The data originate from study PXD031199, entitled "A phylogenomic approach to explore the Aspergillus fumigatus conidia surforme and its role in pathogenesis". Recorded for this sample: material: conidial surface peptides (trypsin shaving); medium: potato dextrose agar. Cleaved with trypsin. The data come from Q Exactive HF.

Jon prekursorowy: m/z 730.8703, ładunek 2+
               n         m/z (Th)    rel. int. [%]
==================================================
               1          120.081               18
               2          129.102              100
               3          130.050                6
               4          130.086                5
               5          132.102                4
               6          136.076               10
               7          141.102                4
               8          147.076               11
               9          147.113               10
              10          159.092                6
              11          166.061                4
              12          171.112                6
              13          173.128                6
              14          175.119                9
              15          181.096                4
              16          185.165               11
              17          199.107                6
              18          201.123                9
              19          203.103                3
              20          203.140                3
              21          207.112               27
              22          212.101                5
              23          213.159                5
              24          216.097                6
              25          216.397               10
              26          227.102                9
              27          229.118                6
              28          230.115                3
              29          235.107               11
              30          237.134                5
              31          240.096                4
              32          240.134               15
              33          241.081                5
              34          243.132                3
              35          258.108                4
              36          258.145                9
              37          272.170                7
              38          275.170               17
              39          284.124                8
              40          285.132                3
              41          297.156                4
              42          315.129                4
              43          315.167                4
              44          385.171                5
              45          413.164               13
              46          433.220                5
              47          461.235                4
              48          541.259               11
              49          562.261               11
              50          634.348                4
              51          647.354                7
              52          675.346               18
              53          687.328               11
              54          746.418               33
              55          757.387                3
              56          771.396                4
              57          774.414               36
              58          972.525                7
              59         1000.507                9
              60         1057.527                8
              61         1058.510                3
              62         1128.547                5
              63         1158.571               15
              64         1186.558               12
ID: RFEELVPEGEKQ (prob. 99%)
Theoretical neutral mass: 1459.7307 Da
Precursor error: -3.2 ppm
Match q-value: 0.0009
Neutral mass: 1459.726 Da
Matched peaks: 147.076: y1, 275.170: y2, 461.235: y4, 687.328: y6, 433.220: b3, 562.261: b4, 675.346: b5, 774.414: b6, 1000.507: b8, 1057.527: b9, 130.050: y1-NH3, 258.145: y2-NH3, 757.387: b6-NH3, 647.354: a5, 746.418: a6, 284.124: int(PEG), 297.156: int(GEK-H2O), 315.167: int(GEK), 413.164: int(PEGE), 541.259: int(PEGEK), 120.081: imm. F